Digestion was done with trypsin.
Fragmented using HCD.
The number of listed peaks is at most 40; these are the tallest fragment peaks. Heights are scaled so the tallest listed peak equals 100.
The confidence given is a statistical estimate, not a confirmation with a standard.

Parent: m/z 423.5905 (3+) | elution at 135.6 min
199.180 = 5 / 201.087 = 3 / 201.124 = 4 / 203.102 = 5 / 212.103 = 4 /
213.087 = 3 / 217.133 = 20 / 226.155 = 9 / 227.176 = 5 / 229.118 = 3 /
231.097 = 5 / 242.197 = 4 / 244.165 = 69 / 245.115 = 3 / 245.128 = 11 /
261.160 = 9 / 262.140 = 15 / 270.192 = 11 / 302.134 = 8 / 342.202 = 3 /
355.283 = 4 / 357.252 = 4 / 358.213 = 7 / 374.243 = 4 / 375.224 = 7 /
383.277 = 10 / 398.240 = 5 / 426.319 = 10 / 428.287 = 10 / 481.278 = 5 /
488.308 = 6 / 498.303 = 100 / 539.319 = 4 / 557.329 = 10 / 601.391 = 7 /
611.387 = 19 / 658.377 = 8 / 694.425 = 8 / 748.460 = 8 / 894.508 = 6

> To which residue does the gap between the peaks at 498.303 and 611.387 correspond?
The gap equals 113.084 and corresponds to leucine or isoleucine (L/I), which has a residue mass of 113.084.

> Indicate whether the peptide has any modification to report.
None.

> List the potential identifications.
{"RIIDLTEALPK": "confident"}

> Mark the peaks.
y2 at 244.165 | y3 at 357.252 | y4 at 428.287 | y5 at 557.329 | y6 at 658.377 | b2 at 270.192 | b3 at 383.277 | b4 at 498.303 | b5 at 611.387 | y2-H2O at 226.155 | y5-H2O at 539.319 | b4-NH3 at 481.278 | b6-H2O at 694.425 | b8-H2O at 894.508 | a2 at 242.197 | a3 at 355.283 | internal-II-CO at 199.180 | internal-EA at 201.087 | internal-ID-CO at 201.124 | internal-TE-CO at 203.102 | internal-TE-H2O at 213.087 | internal-II at 227.176 | internal-ID at 229.118 | internal-TE at 231.097 | internal-TEA at 302.134 | internal-IID at 342.202

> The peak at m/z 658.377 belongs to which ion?
The peak at m/z 658.377 belongs to y6, i.e. the last 6 residues (TEALPK), charge 1+.

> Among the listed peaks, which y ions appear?
y2, y3, y4, y5 and y6.

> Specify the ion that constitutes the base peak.
What appears at m/z 498.303 is b4, namely the first 4 residues (RIID), charge 1+.